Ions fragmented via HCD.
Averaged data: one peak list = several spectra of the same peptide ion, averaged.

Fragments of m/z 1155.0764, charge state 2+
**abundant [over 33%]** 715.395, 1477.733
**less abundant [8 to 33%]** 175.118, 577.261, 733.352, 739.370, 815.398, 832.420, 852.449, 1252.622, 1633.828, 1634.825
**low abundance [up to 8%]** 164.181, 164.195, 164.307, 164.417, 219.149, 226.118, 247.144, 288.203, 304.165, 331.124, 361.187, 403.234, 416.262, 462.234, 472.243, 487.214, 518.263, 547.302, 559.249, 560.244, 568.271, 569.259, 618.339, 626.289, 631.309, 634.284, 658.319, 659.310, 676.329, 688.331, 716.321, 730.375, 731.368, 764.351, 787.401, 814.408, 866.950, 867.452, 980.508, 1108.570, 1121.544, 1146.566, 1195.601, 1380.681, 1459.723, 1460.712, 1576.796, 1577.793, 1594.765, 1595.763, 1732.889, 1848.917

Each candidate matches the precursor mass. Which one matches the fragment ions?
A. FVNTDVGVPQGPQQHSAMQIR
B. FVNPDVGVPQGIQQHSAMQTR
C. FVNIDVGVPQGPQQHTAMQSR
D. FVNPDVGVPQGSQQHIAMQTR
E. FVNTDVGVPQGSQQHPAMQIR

E, sequence FVNTDVGVPQGSQQHPAMQIR. Number of matched b and y ions: 21 for A, 4 for B, 4 for C, 4 for D and 26 for E.

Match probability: 99%
Labelled peaks:
* 1477.733 = y(13)
* 715.395 = y(6)
* 739.370 = y(13) 2+
* 1634.825 = y(15) isotope
* 1633.828 = y(15)
* 577.261 = b(5)
* 733.352 = b(7)
* 852.449 = y(7)
* 815.398 = b(8)-NH3
* 175.118 = y(1)
* 832.420 = b(8)
* 1252.622 = y(11)
* 1460.712 = y(13)-NH3
* 331.124 = int(NTD)
* 247.144 = b(2)
* 814.408 = b(8)-H2O
* 219.149 = a(2)
* 361.187 = b(3)
* 416.262 = y(3)
* 716.321 = b(7)-NH3
* 1595.763 = b(15) isotope
* 867.452 = y(16) 2+ isotope
* 559.249 = b(5)-H2O
* 676.329 = b(6)
* 547.302 = y(4)
* 980.508 = y(8)
* 1594.765 = b(15)
* 1577.793 = y(14) isotope
* 626.289 = int(PQGSQQ)
* 866.950 = y(16) 2+
* 659.310 = b(6)-NH3
* 288.203 = y(2)
* 1576.796 = y(14)
* 618.339 = y(5)
* 462.234 = b(4)
* 1732.889 = y(16)
* 1108.570 = y(9)
* 1195.601 = y(10)
* 658.319 = b(6)-H2O
* 560.244 = b(5)-H2O isotope
* 1459.723 = y(13)-H2O
* 1146.566 = precursor-NH3 2+
* 1380.681 = y(12)
* 226.118 = int(PQ)